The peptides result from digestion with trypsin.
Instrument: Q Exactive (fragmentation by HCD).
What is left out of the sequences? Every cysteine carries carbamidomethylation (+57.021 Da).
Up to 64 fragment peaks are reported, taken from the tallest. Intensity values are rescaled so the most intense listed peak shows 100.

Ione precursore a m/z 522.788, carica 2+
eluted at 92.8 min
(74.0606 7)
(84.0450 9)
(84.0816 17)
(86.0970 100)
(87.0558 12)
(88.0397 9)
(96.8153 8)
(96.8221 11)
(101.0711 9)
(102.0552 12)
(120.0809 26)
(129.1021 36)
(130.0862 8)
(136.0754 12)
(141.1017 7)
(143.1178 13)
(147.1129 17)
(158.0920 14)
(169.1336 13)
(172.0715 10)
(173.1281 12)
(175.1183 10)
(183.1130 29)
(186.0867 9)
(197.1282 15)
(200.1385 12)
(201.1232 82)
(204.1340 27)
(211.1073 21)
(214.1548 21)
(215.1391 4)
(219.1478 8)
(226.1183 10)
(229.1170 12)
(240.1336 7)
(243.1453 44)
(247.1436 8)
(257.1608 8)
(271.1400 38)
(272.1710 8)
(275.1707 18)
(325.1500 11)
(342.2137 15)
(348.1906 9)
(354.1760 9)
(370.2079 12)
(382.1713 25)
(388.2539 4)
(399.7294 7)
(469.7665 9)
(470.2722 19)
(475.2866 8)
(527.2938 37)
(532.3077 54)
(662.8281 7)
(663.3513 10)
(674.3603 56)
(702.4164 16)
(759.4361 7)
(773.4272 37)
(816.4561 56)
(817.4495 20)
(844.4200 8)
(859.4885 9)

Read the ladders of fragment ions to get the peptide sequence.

The uncharged mass of the precursor at m/z 522.788 (2+) is 1043.561 Da.

y ladder, starting at 19.018 for water plus a proton, read from the C-terminus:
y1 147.1129: +128.0951 = K
y2 204.1340: +57.0211 = G
y3 275.1707: +71.0367 = A
y4 388.2539: +113.0832 = L/I
y5 475.2866: +87.0327 = S
y6 532.3077: +57.0211 = G
y8 702.4164: +170.1087 = a gap that may be A + V, or G + L/I (this step gives no order)
y9 759.4361: +57.0197 = G
y10 816.4561: +57.0200 = G
Interval from the last y ion to the full peptide (MH+): 228.11 = a gap that may be D + L/I, or E + V, or M + P (this step gives no order)

These steps get as far as <gap 228.11>GG<gap 170.1087>GSLAGK, leaving the gaps open. Any L could be I.

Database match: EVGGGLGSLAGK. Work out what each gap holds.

The gap of 228.11 is EV, calculated 228.111.
The gap of 170.1087 is GL, calculated 170.106.
The whole peptide comes to 1043.561 Da, against 1043.561 measured.

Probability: 99%
What each peak is: 84.0450: imm E-H2O, 84.0816: imm K-NH3, 86.0970: imm L/I, 102.0552: a_1, 129.1021: y_1-H2O, 130.0862: y_1-NH3, 147.1129: y_1, 172.0715: GGG internal, 201.1232: a_2, 204.1340: y_2, 211.1073: b_2-H2O, 229.1170: b_2, 257.1608: y_3-H2O, 271.1400: VGGG internal, 275.1707: y_3, 325.1500: b_4-H2O, 382.1713: b_5-H2O, 388.2539: y_4, 399.7294: y_10-H2O++, 475.2866: y_5, 532.3077: y_6, 702.4164: y_8, 759.4361: y_9, 816.4561: y_10